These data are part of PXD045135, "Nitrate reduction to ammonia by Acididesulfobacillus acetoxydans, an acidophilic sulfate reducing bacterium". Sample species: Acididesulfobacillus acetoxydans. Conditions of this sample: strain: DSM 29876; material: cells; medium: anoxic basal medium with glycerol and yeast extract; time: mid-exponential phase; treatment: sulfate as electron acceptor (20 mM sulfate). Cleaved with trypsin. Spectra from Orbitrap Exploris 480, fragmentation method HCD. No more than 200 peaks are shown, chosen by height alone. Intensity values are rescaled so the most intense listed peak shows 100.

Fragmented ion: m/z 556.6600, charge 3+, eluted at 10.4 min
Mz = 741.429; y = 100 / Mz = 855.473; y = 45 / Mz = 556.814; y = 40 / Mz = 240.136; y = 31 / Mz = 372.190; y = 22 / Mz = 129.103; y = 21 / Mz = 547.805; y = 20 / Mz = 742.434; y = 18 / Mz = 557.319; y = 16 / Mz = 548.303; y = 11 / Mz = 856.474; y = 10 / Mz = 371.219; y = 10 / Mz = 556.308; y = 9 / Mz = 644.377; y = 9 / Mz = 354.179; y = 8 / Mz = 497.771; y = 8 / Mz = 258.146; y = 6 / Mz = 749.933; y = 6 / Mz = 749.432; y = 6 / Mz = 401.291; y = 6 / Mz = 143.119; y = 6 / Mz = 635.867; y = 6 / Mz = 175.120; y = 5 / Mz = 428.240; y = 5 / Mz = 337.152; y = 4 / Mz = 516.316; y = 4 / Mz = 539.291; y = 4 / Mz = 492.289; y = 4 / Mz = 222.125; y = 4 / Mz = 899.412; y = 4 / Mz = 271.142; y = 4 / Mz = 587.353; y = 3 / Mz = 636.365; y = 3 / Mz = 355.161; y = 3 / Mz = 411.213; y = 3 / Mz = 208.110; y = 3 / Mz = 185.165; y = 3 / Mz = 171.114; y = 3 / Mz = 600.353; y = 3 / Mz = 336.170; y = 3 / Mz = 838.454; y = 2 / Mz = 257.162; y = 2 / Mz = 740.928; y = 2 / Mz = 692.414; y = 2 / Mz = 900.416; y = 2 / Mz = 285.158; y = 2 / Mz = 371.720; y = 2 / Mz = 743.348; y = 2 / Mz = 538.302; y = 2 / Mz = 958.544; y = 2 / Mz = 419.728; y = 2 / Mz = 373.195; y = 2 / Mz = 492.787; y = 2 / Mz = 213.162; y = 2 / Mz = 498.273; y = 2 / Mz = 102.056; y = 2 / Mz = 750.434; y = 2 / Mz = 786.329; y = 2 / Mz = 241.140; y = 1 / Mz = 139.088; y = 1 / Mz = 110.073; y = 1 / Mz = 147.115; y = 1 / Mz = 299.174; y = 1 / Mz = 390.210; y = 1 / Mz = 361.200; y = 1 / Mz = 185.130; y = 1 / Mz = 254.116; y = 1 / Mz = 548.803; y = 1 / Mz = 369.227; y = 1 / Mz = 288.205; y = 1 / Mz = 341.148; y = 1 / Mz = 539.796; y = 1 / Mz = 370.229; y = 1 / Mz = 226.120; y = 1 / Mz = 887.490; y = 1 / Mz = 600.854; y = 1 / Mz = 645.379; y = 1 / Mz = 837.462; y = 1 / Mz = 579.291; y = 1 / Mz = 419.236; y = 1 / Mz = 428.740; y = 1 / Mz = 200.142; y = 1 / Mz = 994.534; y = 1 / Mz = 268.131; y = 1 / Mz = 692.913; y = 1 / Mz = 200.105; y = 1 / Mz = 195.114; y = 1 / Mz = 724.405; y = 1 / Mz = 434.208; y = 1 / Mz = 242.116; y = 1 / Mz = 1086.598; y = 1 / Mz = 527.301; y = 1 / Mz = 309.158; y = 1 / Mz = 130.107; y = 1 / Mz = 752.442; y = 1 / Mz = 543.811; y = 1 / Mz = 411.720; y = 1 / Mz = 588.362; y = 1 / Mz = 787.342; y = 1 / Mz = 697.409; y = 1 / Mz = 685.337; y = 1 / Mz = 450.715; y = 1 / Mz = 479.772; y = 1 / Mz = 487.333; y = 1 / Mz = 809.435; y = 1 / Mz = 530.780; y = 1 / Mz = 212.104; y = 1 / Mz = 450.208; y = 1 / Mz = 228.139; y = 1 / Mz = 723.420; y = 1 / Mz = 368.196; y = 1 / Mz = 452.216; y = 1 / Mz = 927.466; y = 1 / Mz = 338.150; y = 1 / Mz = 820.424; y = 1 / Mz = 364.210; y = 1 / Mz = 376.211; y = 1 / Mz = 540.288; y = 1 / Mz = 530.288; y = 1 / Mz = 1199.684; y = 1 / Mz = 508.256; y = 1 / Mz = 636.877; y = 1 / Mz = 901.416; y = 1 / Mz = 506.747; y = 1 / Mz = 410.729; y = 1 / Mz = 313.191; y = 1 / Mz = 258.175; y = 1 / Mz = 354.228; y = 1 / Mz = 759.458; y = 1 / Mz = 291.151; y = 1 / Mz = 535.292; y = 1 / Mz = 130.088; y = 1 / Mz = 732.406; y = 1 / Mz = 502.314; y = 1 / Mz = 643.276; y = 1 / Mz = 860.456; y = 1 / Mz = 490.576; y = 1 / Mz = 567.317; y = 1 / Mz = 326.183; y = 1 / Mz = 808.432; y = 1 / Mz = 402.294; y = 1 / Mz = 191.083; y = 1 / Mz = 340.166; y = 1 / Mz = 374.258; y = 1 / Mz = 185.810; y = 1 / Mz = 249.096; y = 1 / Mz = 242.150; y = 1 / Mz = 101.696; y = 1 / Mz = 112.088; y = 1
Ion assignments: 147.12 (y1), 374.26 (y3), 502.31 (y4), 759.46 (y6), 887.49 (y7), 958.54 (y8), 479.77 (y8(2+)), 1086.60 (y9), 543.81 (y9(2+)), 1199.68 (y10), 600.35 (y10(2+)), 635.87 (y11(2+)), 692.41 (y12(2+)), 749.43 (y13(2+)), 171.11 (b2), 285.16 (b3), 129.10 (y1-18), 130.09 (y1-17), 741.43 (y6-18), 371.22 (y6-18(2+)), 535.29 (y9-17(2+)), 740.93 (y13-17(2+)), 268.13 (b3-17), 752.44 (b14-18(2+)), 143.12 (a2), 257.16 (a3), 299.17 (internal-NLA), 313.19 (internal-ALQ), 102.06 (immonium E), 112.09 (immonium R-17), 130.11 (y1-18 iso1), 371.72 (y6-18(2+) iso1), 600.85 (y10(2+) iso1), 636.37 (y11(2+) iso1), 692.91 (y12(2+) iso1), 742.43 (y6-18 iso1), 749.93 (y13(2+) iso1), 750.43 (y13(2+) iso2)
Matches: {"AVNLALQAQKEQARK": 0.99}
Elemental formula: C71H126N24O22 | Theoretical neutral mass: 1666.9479 Da | Precursor error: +6.2 ppm | Share of listed intensity explained: 36% | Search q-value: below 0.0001 | Precursor neutral mass: 1666.958 Da
Probable co-eluting peptide: EKNPGADIIR/2 at m/z 556.81, with 175.12 (y1), 258.15 (b2), 288.21 (y2), 372.19 (b3), 401.29 (y3), 516.32 (y4), 587.35 (y5), 644.38 (y6), 855.47 (y8)